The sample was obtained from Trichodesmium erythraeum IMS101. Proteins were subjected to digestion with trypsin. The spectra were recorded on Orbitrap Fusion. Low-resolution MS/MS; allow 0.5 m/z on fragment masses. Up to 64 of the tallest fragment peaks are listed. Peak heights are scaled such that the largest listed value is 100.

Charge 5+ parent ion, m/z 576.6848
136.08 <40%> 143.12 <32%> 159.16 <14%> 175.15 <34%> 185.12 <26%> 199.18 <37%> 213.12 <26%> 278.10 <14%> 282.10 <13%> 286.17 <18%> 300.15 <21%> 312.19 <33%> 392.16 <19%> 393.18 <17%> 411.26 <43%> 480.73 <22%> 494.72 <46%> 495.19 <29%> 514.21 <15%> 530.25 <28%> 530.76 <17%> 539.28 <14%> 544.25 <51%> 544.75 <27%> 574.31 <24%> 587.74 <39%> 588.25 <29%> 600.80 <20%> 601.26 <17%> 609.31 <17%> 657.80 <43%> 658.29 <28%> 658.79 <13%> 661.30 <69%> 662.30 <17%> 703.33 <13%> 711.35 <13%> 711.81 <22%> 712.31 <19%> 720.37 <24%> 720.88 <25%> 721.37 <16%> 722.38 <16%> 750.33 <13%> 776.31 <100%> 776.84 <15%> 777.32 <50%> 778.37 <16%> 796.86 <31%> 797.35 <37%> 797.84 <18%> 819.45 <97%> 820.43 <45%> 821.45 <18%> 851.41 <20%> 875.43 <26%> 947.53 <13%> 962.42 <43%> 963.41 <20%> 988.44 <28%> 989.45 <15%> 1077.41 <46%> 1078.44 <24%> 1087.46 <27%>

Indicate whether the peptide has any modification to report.
None.

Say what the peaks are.
776.31	y6
661.30	y5
544.25	b10 2+
494.72	b9 2+
1077.41	y9
411.26	y3
657.80	b12 2+
962.42	y8
136.08	imm. Y
587.74	y10 2+
797.35	b14 2+
175.15	y1
312.19	y2
143.12	a2
988.44	b9
1087.46	b10
875.43	y7
1078.44	y9 iso1
574.31	y4
963.41	y8 iso1
600.80	b11 2+
851.41	b8
286.17	b3
609.31	a6
662.30	y5 iso1
989.45	b9 iso1
539.28	y9 2+
750.33	b7

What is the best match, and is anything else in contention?
GLDVDHLTHVINYDLPDSVDSYVHR
Est. probability: 99%
Lower-ranked matches: none

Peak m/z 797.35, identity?
Ion b14 2+ is the peak at m/z 797.35: the first 14 residues (GLDVDHLTHVINYD), charge 2+.

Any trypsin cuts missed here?
None were missed.